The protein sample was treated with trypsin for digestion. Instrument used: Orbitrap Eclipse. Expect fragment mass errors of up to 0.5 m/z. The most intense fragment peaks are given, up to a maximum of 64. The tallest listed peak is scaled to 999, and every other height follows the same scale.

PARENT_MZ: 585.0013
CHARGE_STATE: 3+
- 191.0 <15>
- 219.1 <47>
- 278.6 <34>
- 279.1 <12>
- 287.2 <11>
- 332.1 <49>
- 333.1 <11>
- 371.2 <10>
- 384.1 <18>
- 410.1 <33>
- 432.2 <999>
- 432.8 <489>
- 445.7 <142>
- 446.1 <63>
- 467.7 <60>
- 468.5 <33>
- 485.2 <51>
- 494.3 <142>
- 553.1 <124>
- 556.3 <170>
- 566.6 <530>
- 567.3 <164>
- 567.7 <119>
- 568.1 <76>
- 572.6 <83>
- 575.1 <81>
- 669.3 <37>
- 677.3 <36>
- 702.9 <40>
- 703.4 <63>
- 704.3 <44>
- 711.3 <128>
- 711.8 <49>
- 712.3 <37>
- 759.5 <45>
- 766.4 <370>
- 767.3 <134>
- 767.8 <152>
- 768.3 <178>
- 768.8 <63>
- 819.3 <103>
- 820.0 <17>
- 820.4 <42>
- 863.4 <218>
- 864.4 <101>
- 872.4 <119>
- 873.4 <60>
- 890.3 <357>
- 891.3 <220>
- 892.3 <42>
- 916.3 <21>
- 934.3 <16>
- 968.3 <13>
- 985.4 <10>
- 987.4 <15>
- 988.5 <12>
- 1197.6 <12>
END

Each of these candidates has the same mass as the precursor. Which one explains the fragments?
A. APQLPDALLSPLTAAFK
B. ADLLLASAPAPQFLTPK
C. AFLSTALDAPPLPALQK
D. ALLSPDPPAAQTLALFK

The answer is C. Matching the b and y ions to the spectrum gives 3 for A, 0 for B, 18 for C and 3 for D.

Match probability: 0.99
Labelled peaks:
219.1	b2
278.6	y5²⁺
332.1	b3
410.1	b8²⁺
432.2	y8²⁺
445.7	b9²⁺
467.7	y9²⁺
485.2	b10-H2O²⁺
494.3	b10²⁺
556.3	y5
669.3	y6
704.3	b7
711.3	y14²⁺
766.4	y7
767.3	y7+i
768.3	y15²⁺
819.3	b8
863.4	y8
864.4	y8+i
872.4	b9-H2O
873.4	b9-H2O+i
890.3	b9
891.3	b9+i
987.4	b10
1197.6	b12